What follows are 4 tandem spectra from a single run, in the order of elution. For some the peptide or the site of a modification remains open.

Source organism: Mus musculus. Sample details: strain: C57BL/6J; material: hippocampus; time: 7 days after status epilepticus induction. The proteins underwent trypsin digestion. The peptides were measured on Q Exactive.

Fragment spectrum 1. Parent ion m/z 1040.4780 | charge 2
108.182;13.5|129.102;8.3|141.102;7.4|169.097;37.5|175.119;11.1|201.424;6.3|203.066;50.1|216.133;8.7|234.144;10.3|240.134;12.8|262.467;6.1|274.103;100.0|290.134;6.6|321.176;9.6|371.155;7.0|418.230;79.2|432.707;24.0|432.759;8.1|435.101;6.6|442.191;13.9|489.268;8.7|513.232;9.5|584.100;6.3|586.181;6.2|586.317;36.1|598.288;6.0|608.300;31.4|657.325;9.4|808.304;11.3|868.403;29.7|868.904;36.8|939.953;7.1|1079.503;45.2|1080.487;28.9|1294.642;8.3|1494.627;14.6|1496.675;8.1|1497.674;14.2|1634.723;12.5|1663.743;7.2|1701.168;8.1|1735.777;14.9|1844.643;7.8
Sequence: SDAAPAASDSKPSSAEPAPSSK plus a sodium ion in place of a proton (+21.982 Da), site not determined (0.90)
From protein: Brain acid soluble protein 1 (Basp1, Q91XV3); Position in protein: 160-181
Fragment matches: y(1)-18 129.102, int(AP-28) 141.102, int(AP) 169.097, b(2) 203.066, y(2)-18 216.133, y(2) 234.144, int(AAP) 240.134, b(3) 274.103, y(3) 321.176, y(4) 418.230, b(5) 442.191, y(5) 489.268, b(6) 513.232, y(6) 586.317, y(18)^2 868.403, y(18)^2 M+1 868.904, y(11) 1079.503, b(12)-18 1080.487, y(13) 1294.642, b(16) 1494.627, y(15) 1496.675, y(15) M+1 1497.674, y(18) 1735.777

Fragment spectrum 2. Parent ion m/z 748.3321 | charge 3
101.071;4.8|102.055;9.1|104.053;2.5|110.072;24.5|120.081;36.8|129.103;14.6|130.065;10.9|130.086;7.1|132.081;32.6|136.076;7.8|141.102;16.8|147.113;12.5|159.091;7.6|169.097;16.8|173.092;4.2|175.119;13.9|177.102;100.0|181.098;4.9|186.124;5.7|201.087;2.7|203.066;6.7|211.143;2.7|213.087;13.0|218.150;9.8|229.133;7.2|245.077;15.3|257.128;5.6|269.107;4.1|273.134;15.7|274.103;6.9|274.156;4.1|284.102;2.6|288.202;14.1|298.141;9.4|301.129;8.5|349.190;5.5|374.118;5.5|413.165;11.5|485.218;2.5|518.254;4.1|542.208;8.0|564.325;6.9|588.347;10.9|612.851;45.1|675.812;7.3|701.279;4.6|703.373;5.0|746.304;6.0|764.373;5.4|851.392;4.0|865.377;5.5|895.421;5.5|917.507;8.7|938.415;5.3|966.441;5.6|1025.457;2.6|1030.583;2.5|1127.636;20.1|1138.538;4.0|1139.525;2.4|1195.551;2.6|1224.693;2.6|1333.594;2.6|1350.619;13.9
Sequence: [+57.0215]-FPAEDEFPDLSSHNNHMAK (0.70); something else (0.30)
Fragment matches: immonium E 102.055, immonium M 104.053, immonium H 110.072, immonium F 120.081, y(1)-18 129.103, y(1)-17 130.086, y(1) 147.113, a(1) 177.102, y(2) 218.150, a(2) 274.156, int(PAE) 298.141, y(3) 349.190, int(EDE) 374.118, int(PAED) 413.165, int(PAEDE) 542.208, y(12)^2 675.812, b(6) 746.304, y(7) 851.392, y(8) 938.415, y(9) 1025.457, y(10) 1138.538, y(12)-17 1333.594, y(12) 1350.619

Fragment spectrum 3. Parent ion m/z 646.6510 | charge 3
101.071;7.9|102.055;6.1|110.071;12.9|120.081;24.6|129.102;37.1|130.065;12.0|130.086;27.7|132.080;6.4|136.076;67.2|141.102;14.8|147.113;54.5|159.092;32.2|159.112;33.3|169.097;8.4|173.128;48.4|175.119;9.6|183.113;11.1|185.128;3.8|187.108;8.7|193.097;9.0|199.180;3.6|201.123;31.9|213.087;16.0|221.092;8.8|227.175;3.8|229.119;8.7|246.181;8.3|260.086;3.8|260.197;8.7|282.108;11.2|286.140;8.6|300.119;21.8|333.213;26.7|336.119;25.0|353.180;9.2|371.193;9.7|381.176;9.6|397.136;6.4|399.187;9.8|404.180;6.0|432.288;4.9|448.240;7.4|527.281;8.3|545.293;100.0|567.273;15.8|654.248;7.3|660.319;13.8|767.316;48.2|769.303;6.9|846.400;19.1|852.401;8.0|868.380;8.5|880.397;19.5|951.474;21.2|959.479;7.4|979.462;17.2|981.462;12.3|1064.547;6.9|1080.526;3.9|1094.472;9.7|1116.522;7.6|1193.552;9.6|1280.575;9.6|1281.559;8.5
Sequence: ISVGSDADLVIWDPDSVK with a sodium ion in place of a proton (+21.982 Da); the site is not settled (0.90)
From protein: Dihydropyrimidinase-related protein 2 (Dpysl2, O08553); Position in protein: 401-418
Fragment matches: y(1)-18 129.102, y(1)-17 130.086, y(1) 147.113, immonium W 159.092, int(SV-28) 159.112, int(SV-18) 169.097, a(2) 173.128, b(2)-18 183.113, int(SV) 187.108, b(2) 201.123, int(DP) 213.087, int(DL) 229.119, y(2) 246.181, int(PDS-18) 282.108, int(PDS) 300.119, y(3) 333.213, int(PDSV) 399.187, y(4) 448.240, y(5)-18 527.281, y(5) 545.293, y(6) 660.319, b(8) 767.316, y(7) 846.400, a(9) 852.401, b(9) 880.397, a(10) 951.474, y(8) 959.479, b(10) 979.462

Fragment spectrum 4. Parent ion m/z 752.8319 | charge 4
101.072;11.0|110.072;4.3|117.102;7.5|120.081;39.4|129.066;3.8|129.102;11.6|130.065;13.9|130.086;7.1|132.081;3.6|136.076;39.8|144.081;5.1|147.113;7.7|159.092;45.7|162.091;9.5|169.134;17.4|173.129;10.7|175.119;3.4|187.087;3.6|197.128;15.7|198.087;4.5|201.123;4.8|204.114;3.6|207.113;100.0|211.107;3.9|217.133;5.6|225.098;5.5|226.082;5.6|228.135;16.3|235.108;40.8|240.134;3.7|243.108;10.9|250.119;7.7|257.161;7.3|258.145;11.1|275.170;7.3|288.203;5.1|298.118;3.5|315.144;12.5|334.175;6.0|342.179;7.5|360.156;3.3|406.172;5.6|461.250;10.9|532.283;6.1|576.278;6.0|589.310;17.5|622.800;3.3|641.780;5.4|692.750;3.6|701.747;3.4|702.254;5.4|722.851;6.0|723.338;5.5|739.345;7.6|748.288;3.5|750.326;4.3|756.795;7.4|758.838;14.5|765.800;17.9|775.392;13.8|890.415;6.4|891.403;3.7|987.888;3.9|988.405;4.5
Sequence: SFVQNYPVVSIEDPFDQDDWGAWQK plus a calcium ion in place of two protons (+37.947 Da), site not determined (0.90)
From protein: Alpha-enolase (Eno1, P17182); Position in protein: 282-306
Fragment matches: immonium Q 101.072, immonium F 120.081, int(GA) 129.066, y(1)-18 129.102, y(1)-17 130.086, immonium Y 136.076, y(1) 147.113, immonium W 159.092, int(PV-28) 169.134, int(SI-28) 173.129, int(PV) 197.128, int(SI) 201.123, a(2) 207.113, int(VQ) 228.135, b(2) 235.108, int(QN) 243.108, y(2)-18 257.161, y(2)-17 258.145, y(2) 275.170, int(WQ) 315.144, b(3) 334.175, int(VQN) 342.179, int(DPF) 360.156, int(QNY) 406.172, y(3) 461.250, y(4) 532.283, b(5) 576.278, y(5) 589.310, b(6) 739.345, y(12)-18^2 756.795, y(12)^2 765.800, y(6) 775.392, y(7) 890.415, y(16)^2 987.888, y(8)-17 988.405